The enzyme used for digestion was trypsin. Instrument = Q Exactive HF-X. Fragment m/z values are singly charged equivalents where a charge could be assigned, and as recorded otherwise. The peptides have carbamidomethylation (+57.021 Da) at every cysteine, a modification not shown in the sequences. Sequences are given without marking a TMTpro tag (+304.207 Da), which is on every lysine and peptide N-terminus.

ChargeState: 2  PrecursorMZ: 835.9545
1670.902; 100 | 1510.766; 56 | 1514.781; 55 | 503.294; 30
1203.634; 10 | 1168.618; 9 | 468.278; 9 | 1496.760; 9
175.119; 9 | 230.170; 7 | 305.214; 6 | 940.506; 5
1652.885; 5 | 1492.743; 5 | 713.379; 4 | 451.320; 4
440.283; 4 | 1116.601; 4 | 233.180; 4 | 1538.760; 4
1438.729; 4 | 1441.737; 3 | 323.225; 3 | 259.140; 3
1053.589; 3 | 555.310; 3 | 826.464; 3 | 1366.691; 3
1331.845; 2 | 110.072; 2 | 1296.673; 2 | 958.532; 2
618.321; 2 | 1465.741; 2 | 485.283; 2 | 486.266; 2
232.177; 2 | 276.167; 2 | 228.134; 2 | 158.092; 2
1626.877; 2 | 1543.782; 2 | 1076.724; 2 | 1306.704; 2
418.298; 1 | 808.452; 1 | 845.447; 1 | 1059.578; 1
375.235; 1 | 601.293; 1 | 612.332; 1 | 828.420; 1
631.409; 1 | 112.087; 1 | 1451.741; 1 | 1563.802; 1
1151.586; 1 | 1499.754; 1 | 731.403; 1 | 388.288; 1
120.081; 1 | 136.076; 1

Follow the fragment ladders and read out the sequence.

At charge 2+, a precursor m/z of 835.9545 gives a neutral mass of 1669.894 Da.

y series, read from the C-terminus, beginning at water plus a proton (19.018):
y1 175.119: +156.101 = R
y2 276.167: +101.048 = T
y3 375.235: +99.068 = V
y4 503.294: +128.059 = Q
y5 618.321: +115.027 = D
y6 731.403: +113.082 = L/I
y7 845.447: +114.044 = N
y8 958.532: +113.085 = L/I
y9 1059.578: +101.046 = T
y10 1116.601: +57.023 = G
y11 1203.634: +87.033 = S
Mass difference, last y ion to MH+: 467.27 = Y with the terminal +304.21

b series, read from the N-terminus, starting from a proton (1.007):
b1 468.278: +467.271 = Y with the terminal +304.21
b2 555.310: +87.032 = S
b3 612.332: +57.022 = G
b4 713.379: +101.047 = T
b5 826.464: +113.085 = L/I
b6 940.506: +114.042 = N
b7 1053.589: +113.083 = L/I
b8 1168.618: +115.029 = D
b9 1296.673: +128.055 = Q
Last b -> MH+ - H2O (whole peptide): 356.22 = a stretch that the mass alone does not identify

Spectrum assigned to YSGTLNLDQVTR (calc. 1669.896 Da). Telling L from I takes more than these masses.

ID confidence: 99%
Fragment ions: {"Imm-R-NH3": 112.09, "Imm-Y": 136.08, "y1-NH3": 158.09, "y1": 175.12, "y2-NH3": 259.14, "y2": 276.17, "whole tag": 305.21, "y3": 375.24, "a1": 440.28, "b1": 468.28, "y4-H2O": 485.28, "y4-NH3": 486.27, "y4": 503.29, "b2": 555.31, "y5-NH3": 601.29, "b3": 612.33, "y5": 618.32, "b4": 713.38, "y6": 731.40, "b5-H2O": 808.45, "b5": 826.46, "y7-NH3": 828.42, "y7": 845.45, "b6": 940.51, "y8": 958.53, "b7": 1053.59, "y9": 1059.58, "y10": 1116.60, "b8-NH3": 1151.59, "b8": 1168.62, "y11": 1203.63, "b9": 1296.67, "precursor": 1670.90}